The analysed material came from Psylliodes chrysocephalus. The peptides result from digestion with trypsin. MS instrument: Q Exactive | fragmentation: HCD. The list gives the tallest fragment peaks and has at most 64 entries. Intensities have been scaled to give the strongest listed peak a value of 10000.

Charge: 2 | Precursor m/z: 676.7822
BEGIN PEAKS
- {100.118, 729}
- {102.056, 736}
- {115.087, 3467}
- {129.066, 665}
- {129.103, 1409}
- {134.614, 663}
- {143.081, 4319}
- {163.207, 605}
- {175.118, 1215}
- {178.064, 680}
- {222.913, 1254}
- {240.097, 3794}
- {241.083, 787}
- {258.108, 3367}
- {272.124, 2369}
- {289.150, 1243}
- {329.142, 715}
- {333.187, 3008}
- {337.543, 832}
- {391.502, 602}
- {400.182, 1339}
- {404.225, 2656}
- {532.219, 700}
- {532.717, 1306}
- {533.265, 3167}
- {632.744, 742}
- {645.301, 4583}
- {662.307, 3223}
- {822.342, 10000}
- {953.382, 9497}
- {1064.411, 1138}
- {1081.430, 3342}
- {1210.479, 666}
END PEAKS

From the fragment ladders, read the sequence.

Precursor neutral mass is 1351.550 Da (m/z 676.7822, charge state 2+).

From a start of water plus a proton (19.018), the y ions read from the C-terminal end:
y1 175.118: +156.100 = R
y3 333.187: +158.069 = possibly A + S, or G + T (order not shown)
y4 404.225: +71.038 = A
y5 533.265: +129.040 = E
y6 662.307: +129.042 = E
y7 822.342: +160.035 = C(+57.02)
y8 953.382: +131.040 = M
y9 1081.430: +128.048 = Q
y10 1210.479: +129.049 = E
Intact peptide (MH+) less the final y ion: 142.08 = tentatively A + A

Starting from a proton (1.007), the b series reads from the N-terminus:
b2 143.081: +142.074 = tentatively A + A
b3 272.124: +129.043 = E
b4 400.182: +128.058 = Q

These singly charged ions give only part of the sequence: [gap 142.074]EQMC(cam)EEA[gap 158.069]R.

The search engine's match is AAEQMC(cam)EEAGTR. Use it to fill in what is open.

AA weighs 142.074, for the gap of 142.074.
GT weighs 158.069, for the gap of 158.069.
Peptide mass: 1351.550 Da (calculated).

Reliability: secure
Annotated peaks: 102.056 [imm. E], 115.087 [a2], 129.066 [int(AG)], 143.081 [b2], 175.118 [y1], 240.097 [int(EQ-18)], 258.108 [int(EQ)], 272.124 [b3], 333.187 [y3], 400.182 [b4], 404.225 [y4], 532.219 [y9-18^2], 532.717 [y9-17^2], 533.265 [y5], 632.744 [y11-17^2], 662.307 [y6], 822.342 [y7], 953.382 [y8], 1064.411 [y9-17], 1081.430 [y9], 1210.479 [y10]